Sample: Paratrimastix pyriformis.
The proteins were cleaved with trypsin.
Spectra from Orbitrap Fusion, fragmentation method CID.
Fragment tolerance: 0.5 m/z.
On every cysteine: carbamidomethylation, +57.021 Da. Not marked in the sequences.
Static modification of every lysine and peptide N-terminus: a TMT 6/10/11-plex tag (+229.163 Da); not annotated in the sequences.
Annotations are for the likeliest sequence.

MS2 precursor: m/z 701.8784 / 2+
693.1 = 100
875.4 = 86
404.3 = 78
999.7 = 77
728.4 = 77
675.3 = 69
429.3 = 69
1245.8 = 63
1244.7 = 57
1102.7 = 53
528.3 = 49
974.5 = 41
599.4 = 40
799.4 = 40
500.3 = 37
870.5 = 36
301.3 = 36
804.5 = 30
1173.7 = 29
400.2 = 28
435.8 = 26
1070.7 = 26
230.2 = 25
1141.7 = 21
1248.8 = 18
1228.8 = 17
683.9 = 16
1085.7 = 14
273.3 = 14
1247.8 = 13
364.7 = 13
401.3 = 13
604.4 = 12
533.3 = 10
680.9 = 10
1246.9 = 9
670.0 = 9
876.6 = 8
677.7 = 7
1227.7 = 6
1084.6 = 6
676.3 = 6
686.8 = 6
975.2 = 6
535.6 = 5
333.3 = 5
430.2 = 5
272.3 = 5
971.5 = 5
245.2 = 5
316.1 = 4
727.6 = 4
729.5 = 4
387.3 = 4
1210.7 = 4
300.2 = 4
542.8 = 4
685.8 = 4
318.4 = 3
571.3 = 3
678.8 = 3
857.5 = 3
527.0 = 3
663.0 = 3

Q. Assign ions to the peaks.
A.
* 245.2 = y2-17
* 273.3 = a1
* 301.3 = b1
* 316.1 = y3-17
* 333.3 = y3
* 387.3 = y4-17
* 404.3 = y4
* 429.3 = b2
* 430.2 = b2 iso1
* 500.3 = a3
* 528.3 = b3
* 533.3 = y5
* 542.8 = y11-18^2
* 599.4 = b4
* 604.4 = y6
* 675.3 = y7
* 676.3 = y7 iso1
* 693.1 = prec-18^2
* 728.4 = b5
* 729.5 = b5 iso1
* 799.4 = b6
* 804.5 = y8
* 857.5 = y9-18
* 870.5 = b7
* 875.4 = y9
* 971.5 = a8
* 974.5 = y10
* 999.7 = b8
* 1070.7 = b9
* 1084.6 = y11-18
* 1102.7 = y11
* 1141.7 = b10
* 1210.7 = b11-18
* 1228.8 = b11

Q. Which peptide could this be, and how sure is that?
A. AQVAEAAEAASR
Match probability: 99%